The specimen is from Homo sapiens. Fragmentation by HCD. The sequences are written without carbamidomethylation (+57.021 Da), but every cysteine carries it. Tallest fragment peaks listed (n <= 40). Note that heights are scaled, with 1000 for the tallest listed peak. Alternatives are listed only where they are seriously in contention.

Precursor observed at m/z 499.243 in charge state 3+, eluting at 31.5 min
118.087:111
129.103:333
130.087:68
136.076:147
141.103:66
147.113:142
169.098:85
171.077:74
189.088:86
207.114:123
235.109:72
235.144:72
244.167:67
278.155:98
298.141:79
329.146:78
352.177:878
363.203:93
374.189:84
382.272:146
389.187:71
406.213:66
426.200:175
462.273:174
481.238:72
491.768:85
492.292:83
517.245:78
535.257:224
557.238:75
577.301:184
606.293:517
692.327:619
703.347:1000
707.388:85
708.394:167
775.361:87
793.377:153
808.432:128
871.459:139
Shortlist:
- KAYVDDTPAEQMK 99%
Chemical formula: C64H102N16O23S
Species: Homo sapiens
Neutral mass: 1494.707 Da
Residues the ladder does not order: K1-Y3
Annotated peaks: y1-H2O (129.10), y1-NH3 (130.09), Imm-Y (136.08), int. PA-CO (141.10), y1 (147.11), int. PA (169.10), int. AY-CO (207.11), int. AY (235.11), y2 (278.16), int. PAE (298.14), int. AEQ (329.15), y6++ (352.18), b3 (363.20), y3-NH3 (389.19), y3 (406.21), int. PAEQ (426.20), b4 (462.27), b9++ (481.24), y4-H2O (517.25), y4 (535.26), int. PAEQM (557.24), b5 (577.30), y5 (606.29), b6 (692.33), y6 (703.35), b7-H2O (775.36), b7 (793.38)